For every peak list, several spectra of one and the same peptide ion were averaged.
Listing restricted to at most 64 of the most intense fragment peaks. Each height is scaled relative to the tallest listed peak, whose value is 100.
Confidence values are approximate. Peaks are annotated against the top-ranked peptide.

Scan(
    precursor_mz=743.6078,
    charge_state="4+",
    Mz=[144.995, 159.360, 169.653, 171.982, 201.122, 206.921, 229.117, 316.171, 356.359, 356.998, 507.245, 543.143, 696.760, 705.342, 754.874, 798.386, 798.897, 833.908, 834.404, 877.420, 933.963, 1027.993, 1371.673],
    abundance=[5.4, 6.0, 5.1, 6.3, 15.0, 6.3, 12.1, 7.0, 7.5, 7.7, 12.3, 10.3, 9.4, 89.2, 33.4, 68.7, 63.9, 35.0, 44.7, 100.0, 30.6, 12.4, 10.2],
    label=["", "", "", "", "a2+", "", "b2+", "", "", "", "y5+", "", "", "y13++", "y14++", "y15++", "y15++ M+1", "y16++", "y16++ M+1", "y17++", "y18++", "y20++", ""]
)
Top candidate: DIQM[Oxidation]TQSPSTLSASVGDRVTITC[Carbamidomethyl]SASSR
Match confidence: probable
Runners-up: DIQMTQSP[Oxidation]STLSASVGDRVTITC[Carbamidomethyl]SASSR - outside chance
Mods: oxidation on M4 and carbamidomethylation on C23
Intensity explained: 86%
Residues the ladder does not order: D1-I2, Q3-P8, S9-T10, G16-C23, S24-R28

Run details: Tandem mass spectra were obtained by HCD.